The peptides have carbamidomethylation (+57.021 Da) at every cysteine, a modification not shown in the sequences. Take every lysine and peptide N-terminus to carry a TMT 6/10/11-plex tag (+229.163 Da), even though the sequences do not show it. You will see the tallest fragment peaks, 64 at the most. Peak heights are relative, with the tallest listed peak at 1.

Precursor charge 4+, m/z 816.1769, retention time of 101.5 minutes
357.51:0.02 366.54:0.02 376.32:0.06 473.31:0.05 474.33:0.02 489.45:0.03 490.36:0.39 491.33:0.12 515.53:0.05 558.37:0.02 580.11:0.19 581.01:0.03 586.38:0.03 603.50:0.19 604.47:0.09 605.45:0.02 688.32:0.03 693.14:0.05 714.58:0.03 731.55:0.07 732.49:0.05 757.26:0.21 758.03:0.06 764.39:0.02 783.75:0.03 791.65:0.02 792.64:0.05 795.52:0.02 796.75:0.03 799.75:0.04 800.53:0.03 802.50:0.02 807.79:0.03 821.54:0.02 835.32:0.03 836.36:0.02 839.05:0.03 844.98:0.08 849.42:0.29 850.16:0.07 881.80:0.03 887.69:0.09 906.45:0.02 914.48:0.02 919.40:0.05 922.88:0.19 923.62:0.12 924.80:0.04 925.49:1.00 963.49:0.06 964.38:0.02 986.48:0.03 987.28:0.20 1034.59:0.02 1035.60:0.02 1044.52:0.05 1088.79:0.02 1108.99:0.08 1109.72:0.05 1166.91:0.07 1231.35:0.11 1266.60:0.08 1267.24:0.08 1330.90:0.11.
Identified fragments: 376.32: y1 | 473.31: y2-NH3 | 474.33: y2-NH3 isotope | 490.36: y2 | 491.33: y2 isotope | 558.37: b3 | 580.11: b6++ | 586.38: y3-NH3 | 603.50: y3 | 604.47: y3 isotope | 714.58: y4-NH3 | 731.55: y4 | 757.26: b9++ | 802.50: y5 | 849.42: b11++ | 922.88: b12++ | 1266.60: b18++
Peptide matches:
#1 VNDNKEPEQIAFQDEDEAQLNK - almost certain, 99%
Modifications: only the fixed ones
Molecular formula: C132[13C]12H228N33[15N]3O49
Calculated monoisotopic mass: 3260.6770 Da
Mass error: +0.5 ppm
Intensity explained: 39%
Cleavages seen: 10 of 21
Protein match: Chromatin assembly factor 1 subunit B (CHAF1B, Q13112)
Position in protein: 95-116
Measured neutral mass: 3260.678 Da

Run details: Biological source: Homo sapiens. Experimental condition: run type: fraction series; strain: Jurkat; material: cells; health: T-cell acute lymphoblastic leukemia cell line; time: 4 hours; tmt channels: vehicle (DMSO) x3, ALV1 1 µM, ALV2 1 µM; fraction: 18. Protein cleavage by trypsin. Fragment spectra were generated by CID and measured on Orbitrap Fusion Lumos. Fragment tolerance: 0.5 m/z.